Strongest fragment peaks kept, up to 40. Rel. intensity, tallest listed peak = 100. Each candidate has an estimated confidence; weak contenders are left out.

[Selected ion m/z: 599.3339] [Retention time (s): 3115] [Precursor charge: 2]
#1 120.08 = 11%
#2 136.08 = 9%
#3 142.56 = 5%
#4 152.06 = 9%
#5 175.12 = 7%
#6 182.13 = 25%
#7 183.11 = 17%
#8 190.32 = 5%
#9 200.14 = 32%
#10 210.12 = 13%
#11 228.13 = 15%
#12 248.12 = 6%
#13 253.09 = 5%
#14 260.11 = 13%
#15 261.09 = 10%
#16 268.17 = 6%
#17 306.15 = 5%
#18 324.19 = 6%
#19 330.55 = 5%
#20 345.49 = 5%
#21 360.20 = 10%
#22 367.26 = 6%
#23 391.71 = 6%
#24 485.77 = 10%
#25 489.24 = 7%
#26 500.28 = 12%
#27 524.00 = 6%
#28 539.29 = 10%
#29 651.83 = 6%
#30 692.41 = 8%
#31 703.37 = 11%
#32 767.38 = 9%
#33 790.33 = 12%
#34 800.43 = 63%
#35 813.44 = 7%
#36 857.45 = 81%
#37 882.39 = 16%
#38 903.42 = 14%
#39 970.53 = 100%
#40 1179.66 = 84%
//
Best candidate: QVIGPLTEGQR (confident)
Chemical formula: C51H88N16O17 | Share of listed intensity explained: 55% | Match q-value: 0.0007 | From protein: Conserved oligomeric Golgi complex subunit 5 (COG5, Q9UP83) | Position in protein: 565-575 | Species: Homo sapiens | Precursor neutral mass: 1196.653 Da | Residues whose order the peaks leave open: Q1-V2, L6-T7, G9-Q10
Marked peaks:
175.12 y1
200.14 a2
210.12 b2-H2O
228.13 b2
268.17 int. IGP
324.19 b3-NH3
360.20 y3
391.71 y7-H2O²⁺
485.77 y9²⁺
489.24 y4
692.41 b7-NH3
703.37 y6
800.43 y7
857.45 y8
970.53 y9

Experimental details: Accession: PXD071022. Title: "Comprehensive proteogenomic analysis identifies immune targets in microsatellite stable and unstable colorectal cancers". This sample is of Homo sapiens origin. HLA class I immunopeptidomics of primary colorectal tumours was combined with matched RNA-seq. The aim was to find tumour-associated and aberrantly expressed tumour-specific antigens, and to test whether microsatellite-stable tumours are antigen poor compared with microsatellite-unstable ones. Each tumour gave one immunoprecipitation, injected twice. The sample: material: primary tumor tissue (colon); clinical group: colorectal adenocarcinoma; extract: HLA class I peptides (W6/32 immunoprecipitation). No protease step here; the peptides were measured undigested. Run on Orbitrap Ascend.